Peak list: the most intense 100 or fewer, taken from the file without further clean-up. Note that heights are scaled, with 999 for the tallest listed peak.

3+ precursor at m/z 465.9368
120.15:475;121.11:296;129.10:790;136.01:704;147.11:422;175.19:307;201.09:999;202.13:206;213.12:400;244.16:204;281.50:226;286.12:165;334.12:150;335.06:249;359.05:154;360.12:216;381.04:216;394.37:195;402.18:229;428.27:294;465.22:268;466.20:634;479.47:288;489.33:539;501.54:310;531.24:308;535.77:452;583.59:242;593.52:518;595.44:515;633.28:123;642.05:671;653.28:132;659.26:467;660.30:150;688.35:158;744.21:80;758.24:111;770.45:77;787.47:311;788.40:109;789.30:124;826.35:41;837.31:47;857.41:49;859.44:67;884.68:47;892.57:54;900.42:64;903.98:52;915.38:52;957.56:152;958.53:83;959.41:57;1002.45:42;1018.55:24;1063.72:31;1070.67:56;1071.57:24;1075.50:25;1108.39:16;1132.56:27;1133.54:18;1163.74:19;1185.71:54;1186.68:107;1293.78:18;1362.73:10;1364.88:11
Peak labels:
y1 +R	175.19
y3 +NI	402.18
y4 +E	531.24
y5 +Q	659.26
y6 +K	787.47
y6^2	394.37
y7 +L	900.42
y8 +G	957.56
y8^2	479.47
y9 +L	1070.67
y9^2	535.77
y10 +D	1185.71
y10^2	593.52
y11^2 +P	642.05
y11^3	428.27
y6-17	770.45
b7-18^2	360.12
y11-17^2 or y11-18^2	633.28
y5 13C	660.30
y6 13C	788.40
y8 13C	958.53
y9 13C	1071.57
Leading candidate: LPDLGLKQENIR, confident, 99%
Modifications: none
Precursor error: +0.3 ppm
Cleavages seen: 10 of 11
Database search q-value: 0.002
Observed mass: 1394.789 Da
Termini: one end was not made by the enzyme
Stretches of unproven order: N10-I11

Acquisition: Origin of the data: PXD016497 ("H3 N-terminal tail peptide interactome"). Species of origin: Xenopus laevis. Conditions of this sample: material: egg extract; extract: biotinylated H3.3 N-terminal tail peptide pull-down, streptavidin beads. Proteolysis: trypsin. Instrument: Orbitrap Fusion, HCD. MS2 resolution: low (0.5 m/z tolerance).